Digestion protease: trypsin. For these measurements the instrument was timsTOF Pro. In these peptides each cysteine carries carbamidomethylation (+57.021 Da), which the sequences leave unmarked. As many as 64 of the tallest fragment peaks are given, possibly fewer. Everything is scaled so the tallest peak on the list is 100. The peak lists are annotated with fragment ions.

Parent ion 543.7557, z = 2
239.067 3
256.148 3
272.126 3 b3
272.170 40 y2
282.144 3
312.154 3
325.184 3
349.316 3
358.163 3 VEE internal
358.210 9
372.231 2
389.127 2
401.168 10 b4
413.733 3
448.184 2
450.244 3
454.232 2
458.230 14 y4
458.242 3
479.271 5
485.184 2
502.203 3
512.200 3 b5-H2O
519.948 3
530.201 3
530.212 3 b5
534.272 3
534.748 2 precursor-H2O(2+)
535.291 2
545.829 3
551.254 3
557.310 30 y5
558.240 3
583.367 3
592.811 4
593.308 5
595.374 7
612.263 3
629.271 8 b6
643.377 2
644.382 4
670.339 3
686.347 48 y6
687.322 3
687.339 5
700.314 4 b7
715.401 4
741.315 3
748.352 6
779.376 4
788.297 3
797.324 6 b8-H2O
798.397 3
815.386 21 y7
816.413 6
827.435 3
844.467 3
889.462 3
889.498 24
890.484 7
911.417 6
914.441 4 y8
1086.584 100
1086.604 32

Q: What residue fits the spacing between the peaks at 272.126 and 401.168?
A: Delta = 129.042; match: glutamate (E) (residue mass 129.043).

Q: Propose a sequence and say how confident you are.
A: GDVEEVADPR
Confidence: confident

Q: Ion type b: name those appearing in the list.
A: b3, b4, b5, b6 and b7.

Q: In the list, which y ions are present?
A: y2, y4, y5, y6, y7 and y8.